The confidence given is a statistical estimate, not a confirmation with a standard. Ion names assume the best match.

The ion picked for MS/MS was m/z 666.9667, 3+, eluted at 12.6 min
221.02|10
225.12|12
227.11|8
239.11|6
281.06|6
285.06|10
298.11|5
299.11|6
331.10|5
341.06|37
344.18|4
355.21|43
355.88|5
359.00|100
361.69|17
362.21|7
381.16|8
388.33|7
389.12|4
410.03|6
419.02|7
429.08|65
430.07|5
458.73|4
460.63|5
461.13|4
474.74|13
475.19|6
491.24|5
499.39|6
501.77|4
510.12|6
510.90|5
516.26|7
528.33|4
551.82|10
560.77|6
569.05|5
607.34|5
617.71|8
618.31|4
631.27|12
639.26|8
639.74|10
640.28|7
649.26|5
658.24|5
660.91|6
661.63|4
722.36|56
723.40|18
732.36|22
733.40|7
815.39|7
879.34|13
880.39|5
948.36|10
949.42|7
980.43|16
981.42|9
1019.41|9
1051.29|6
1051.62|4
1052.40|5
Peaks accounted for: 331.10 = y3, 388.33 = y4, 516.26 = y5, 631.27 = y6, 732.36 = y7, 879.34 = y8, 980.43 = y9, 639.74 = y12++, 381.16 = b3, 607.34 = b5, 722.36 = b6, 361.69 = b6++, 948.36 = b8, 474.74 = b8++, 1019.41 = b9, 560.77 = b10++, 551.82 = b10-H2O++, 723.40 = b6 isotope, 733.40 = y7 isotope, 880.39 = y8 isotope, 949.42 = b8 isotope, 981.42 = y9 isotope
Shortlist:
#1 RHSPEDPEATM[Oxidation]TDQGPSK, very strong
Modified residues: oxidation on M11
Formula: C80H127N25O33S
Monoisotopic mass: 1997.8749 Da
Precursor error: +1.7 ppm
Species: Homo sapiens
Observed mass: 1997.878 Da

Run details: The specimen is from Homo sapiens. The sample: clinical group: ovarian surgery patients. Proteins were subjected to digestion with trypsin. For these measurements the instrument was Orbitrap Eclipse and fragmentation was done by HCD. Expect fragment mass errors of up to 0.5 m/z.